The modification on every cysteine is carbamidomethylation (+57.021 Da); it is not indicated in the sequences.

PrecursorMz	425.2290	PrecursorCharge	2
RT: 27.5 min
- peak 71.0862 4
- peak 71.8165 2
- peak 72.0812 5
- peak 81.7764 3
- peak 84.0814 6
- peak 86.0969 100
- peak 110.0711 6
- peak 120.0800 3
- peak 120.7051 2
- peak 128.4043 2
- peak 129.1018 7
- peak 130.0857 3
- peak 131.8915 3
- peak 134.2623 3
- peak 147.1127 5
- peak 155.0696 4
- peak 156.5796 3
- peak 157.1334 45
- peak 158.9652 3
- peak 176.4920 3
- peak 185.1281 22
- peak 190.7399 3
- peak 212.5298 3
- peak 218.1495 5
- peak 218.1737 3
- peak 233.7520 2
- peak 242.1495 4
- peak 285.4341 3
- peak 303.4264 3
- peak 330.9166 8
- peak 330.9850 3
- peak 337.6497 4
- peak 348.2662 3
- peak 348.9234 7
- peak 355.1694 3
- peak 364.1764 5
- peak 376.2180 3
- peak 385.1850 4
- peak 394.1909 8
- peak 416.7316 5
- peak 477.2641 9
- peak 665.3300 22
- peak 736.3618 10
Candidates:
1. LAGMTGTAK, probability 0.99
Modifications: none
Chemical formula: C35H64N10O12S
Calculated mass: 848.4426 Da
Error: +1.0 ppm
Intensity explained: 68%
Backbone bonds with an ion: 7 of 8
Source protein: Protein translocase subunit SecA (secA, A0ABM5M1H7)
Position in protein: 367-375
Order not fixed by the main ion series: G6-T7
Labelled peaks: 147.1127 y1, 218.1495 y2, 376.2180 y4, 477.2641 y5, 665.3300 y7, 736.3618 y8, 185.1281 b2, 242.1495 b3, 129.1018 y1-H2O, 130.0857 y1-NH3, 157.1334 a2, 84.0814 K-NH3 immonium, 86.0969 L/I immonium

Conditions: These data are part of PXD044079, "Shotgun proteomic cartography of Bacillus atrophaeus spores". The sample under study is from Bacillus atrophaeus ATCC 9372. Conditions of this sample: strain: ATCC 9372; material: spores; extract: SDS-PAGE single band, trypsin digest. The digest was prepared with trypsin. Data acquired on Q Exactive HF.